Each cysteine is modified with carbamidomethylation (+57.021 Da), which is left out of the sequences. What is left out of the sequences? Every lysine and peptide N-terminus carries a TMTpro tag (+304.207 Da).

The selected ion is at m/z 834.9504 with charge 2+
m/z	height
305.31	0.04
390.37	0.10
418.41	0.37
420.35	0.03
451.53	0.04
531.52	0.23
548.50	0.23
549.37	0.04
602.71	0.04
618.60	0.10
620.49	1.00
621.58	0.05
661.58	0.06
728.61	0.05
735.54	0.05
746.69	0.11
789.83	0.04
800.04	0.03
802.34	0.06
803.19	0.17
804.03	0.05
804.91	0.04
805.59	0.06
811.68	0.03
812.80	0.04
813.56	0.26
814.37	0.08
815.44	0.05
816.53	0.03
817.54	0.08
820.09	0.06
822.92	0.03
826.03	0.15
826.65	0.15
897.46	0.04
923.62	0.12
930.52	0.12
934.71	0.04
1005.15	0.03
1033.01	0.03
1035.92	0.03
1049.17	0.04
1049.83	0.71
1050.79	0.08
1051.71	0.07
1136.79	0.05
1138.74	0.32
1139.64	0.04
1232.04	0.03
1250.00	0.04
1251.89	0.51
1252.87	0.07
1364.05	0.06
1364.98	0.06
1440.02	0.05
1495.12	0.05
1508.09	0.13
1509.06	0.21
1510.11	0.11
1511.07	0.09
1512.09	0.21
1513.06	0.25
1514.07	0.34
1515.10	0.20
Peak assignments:
390.37,a1+
418.41,b1+
420.35,y3+
531.52,b2+
618.60,b3+
620.49,y5+
621.58,y5+ iso1
728.61,b4-H2O+
735.54,y6+
746.69,b4+
805.59,a5+
826.03,prec-H2O++
923.62,y8+
934.71,b6+
1049.83,b7+
1050.79,b7+ iso1
1136.79,b8+
1138.74,y10+
1139.64,y10+ iso1
1250.00,b9+
1251.89,y11+
1252.87,y11+ iso1
1364.05,b10+
1364.98,b10+ iso1
Best match: ILSQSTDSLNMR (almost certain)
Mods: only the fixed ones; Formula: C63[13C]7H122N18[15N]2O24S; Monoisotopic mass: 1667.8837 Da; Precursor error: +1.5 ppm; Explained intensity: 54%; Bond coverage: 9 of 11; Measured neutral mass: 1667.886 Da

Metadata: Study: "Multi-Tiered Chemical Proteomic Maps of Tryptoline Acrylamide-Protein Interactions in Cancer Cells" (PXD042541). Species sampled: Homo sapiens. The sample: strain: Ramos; material: cells. The proteins underwent trypsin digestion. Spectra were acquired by CID fragmentation. Fragment tolerance: 0.5 m/z.